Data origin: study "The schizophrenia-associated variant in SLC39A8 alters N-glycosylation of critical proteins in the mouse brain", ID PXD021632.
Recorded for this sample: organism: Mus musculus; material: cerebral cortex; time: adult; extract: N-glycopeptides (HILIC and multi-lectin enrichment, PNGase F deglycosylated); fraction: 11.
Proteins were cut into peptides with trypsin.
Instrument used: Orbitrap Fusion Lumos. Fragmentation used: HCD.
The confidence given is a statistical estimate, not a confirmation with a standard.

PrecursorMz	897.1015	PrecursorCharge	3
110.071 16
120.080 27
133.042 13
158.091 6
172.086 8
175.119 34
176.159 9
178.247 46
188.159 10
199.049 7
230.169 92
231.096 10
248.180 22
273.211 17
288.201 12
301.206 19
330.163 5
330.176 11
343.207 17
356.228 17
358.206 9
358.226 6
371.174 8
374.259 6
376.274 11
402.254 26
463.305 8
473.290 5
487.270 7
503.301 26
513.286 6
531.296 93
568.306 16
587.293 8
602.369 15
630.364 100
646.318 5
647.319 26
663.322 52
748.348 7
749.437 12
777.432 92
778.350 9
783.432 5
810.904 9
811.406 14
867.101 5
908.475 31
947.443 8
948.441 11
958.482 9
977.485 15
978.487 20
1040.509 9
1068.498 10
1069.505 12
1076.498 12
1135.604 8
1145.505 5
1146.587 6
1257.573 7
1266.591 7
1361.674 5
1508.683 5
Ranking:
  [+229.1629]-ATEVFMC[+57.0215]PLC[+57.0215]DK[+229.1629]N[+0.9840]C[+57.0215]SLQR at M+1: moderate
Measured neutral mass: 2688.283 Da (M+1 peak)
Fragment ions: 120.080 [imm F]; 133.042 [imm C(cam)]; 158.091 [y1-NH3]; 175.119 [y1]; 230.169 [whole tag]; 231.096 [TE internal]; 273.211 [a1]; 301.206 [b1]; 330.163 [TEV internal]; 371.174 [C[+57.0215]PL internal]; 374.259 [a2]; 402.254 [b2]; 473.290 [DK[+229.1629] internal]; 513.286 [b3-H2O]; 531.296 [b3]; 568.306 [y7++]; 602.369 [a4]; 630.364 [b4]; 663.322 [y5]; 748.348 [C[+57.0215]DK[+229.1629]N[+0.9840] internal]; 749.437 [a5]; 777.432 [b5]; 778.350 [y6]; 810.904 [y11++]; 811.406 [y11++ M+1]; 908.475 [b6]; 958.482 [PLC[+57.0215]DK[+229.1629]N[+0.9840] internal]; 1040.509 [a7]; 1068.498 [b7]; 1069.505 [b7 M+1]; 1135.604 [y7]